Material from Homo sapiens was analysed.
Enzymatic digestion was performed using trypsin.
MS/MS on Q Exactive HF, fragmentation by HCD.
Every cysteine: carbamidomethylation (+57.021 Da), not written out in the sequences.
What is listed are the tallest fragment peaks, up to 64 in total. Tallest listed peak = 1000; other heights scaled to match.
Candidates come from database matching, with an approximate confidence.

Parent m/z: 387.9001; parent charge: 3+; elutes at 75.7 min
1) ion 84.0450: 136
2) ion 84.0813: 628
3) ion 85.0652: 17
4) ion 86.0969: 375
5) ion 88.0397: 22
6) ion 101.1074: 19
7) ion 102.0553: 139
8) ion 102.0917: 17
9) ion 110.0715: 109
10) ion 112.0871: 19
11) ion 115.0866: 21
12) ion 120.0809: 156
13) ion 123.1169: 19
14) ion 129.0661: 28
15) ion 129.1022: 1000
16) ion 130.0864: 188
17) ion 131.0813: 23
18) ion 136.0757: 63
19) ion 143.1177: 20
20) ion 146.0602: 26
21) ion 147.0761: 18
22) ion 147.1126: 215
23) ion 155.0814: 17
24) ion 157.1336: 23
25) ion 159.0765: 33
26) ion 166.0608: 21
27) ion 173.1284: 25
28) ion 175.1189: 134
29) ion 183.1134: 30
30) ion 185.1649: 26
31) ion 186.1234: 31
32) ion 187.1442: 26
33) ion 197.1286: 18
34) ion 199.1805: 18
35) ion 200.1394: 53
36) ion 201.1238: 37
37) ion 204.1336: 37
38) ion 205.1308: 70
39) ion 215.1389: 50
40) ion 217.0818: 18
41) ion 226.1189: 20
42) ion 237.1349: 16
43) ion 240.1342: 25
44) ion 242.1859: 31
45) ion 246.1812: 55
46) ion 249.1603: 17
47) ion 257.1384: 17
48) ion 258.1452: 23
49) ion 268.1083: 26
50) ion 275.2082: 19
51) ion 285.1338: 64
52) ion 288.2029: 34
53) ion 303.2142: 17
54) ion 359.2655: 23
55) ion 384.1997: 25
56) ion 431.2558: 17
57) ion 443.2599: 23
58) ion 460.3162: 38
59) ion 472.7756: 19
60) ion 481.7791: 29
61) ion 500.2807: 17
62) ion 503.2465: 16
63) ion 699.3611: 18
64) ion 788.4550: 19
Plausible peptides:
#1 AKTGTDKTLVK | 99%
Mods: none
Explained intensity: 60%
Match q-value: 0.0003
Species: Homo sapiens
Observed mass: 1160.678 Da
Residues the ladder does not order: A1-K2, G4-K7
Marked peaks: immonium K-17 = 84.0813, immonium L/I = 86.0969, immonium D = 88.0397, immonium K = 101.1074, y1-18 = 129.1022, y1-17 = 130.0864, y1 = 147.1126, b2-17 = 183.1134, b2 = 200.1394, y2 = 246.1812, y3 = 359.2655, y8(2+) = 431.2558, y4 = 460.3162, y9-18(2+) = 472.7756, y9(2+) = 481.7791